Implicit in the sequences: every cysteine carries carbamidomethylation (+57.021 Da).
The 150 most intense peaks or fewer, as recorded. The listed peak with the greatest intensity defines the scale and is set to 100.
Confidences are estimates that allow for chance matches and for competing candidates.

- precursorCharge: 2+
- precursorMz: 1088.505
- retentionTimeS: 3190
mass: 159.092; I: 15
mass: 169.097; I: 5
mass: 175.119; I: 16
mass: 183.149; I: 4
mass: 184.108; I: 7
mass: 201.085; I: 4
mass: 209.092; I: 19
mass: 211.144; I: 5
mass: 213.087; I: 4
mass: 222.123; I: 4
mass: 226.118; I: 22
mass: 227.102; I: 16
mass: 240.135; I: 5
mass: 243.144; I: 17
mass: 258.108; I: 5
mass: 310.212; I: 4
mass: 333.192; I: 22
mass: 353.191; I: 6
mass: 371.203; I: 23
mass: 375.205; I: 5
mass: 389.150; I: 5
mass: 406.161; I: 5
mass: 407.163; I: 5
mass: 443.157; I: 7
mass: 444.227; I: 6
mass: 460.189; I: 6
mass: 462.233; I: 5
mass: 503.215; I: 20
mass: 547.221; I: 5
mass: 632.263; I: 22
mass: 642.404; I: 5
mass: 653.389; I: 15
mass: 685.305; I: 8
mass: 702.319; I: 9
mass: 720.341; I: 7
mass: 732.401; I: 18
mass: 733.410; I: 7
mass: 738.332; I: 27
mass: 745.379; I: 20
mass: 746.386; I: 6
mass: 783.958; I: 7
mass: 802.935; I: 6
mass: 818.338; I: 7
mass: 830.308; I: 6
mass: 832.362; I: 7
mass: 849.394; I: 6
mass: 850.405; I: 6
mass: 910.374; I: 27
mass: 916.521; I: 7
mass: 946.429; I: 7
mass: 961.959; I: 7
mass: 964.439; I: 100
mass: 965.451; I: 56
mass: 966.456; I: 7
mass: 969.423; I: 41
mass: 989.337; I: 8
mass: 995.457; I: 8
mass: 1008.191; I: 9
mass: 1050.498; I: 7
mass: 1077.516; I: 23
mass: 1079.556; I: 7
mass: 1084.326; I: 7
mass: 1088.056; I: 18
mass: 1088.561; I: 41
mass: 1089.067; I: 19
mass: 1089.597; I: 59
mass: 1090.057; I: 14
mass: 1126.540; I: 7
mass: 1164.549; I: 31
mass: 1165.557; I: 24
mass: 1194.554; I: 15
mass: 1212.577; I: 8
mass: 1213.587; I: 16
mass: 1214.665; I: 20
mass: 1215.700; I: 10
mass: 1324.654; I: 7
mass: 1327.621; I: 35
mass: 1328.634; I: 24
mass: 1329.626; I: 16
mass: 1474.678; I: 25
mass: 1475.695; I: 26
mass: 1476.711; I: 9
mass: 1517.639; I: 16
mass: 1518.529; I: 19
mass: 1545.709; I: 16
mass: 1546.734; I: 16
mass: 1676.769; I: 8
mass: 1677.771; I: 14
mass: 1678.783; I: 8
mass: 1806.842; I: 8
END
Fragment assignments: 964.439 -> y7 | 965.451 -> y7+i | 1327.621 -> y10 | 1164.549 -> y9 | 738.332 -> y5 | 1474.678 -> y11 | 1328.634 -> y10+i | 1165.557 -> y9+i | 1077.516 -> y8 | 371.203 -> b3 | 333.192 -> y2 | 226.118 -> b2-17 | 503.215 -> internal PEFE | 209.092 -> internal PE-18 | 243.144 -> b2 | 1329.626 -> y10+2i | 227.102 -> internal PE | 1545.709 -> y12 | 1194.554 -> b10-18 | 159.092 -> immonium W | 1677.771 -> y13+i | 702.319 -> b6 | 1212.577 -> b10 | 1676.769 -> y13 | 685.305 -> b6-17 | 1678.783 -> y13+2i | 832.362 -> b7-17 | 946.429 -> y7-18 | 720.341 -> y5-18 | 966.456 -> y7+2i | 849.394 -> b7 | 353.191 -> b3-18 | 444.227 -> y3-18 | 850.405 -> b7+i | 406.161 -> internal EFE | 462.233 -> y3 | 389.150 -> internal QEM | 211.144 -> internal LP | 258.108 -> internal QE | 183.149 -> internal LP-28
Ranked matches:
1. NKQEMAFYSLPEFEEWK (confident)
Mods: none
Formula: C101H142N22O30S
Theoretical neutral mass: 2174.9983 Da
Share of listed intensity explained: 52%
Cleavages seen: 12 of 16
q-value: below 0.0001
Source protein: DNA topoisomerase 2-alpha (TOP2A, P11388)
Taxon: Homo sapiens

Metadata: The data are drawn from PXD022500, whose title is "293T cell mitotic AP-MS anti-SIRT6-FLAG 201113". The sample material stems from Homo sapiens. Paclitaxel-arrested 293T cells lysed, anti-FLAG immunoprecipitation, SDS-PAGE, in-gel tryptic digestion; nano-LC C18 120 min gradient, Q Exactive HF-X DDA, ion trap CID MS/MS; Sequest HT/Proteome Discoverer and SAINT scoring. Sample conditions: strain: HEK293T; material: cells; treatment: paclitaxel (mitotic arrest); time: mitosis; medium: DMEM with 10% fetal bovine serum; extract: anti-FLAG immunoprecipitation, in-gel digest. Digested with trypsin. The peptide ions were fragmented by HCD.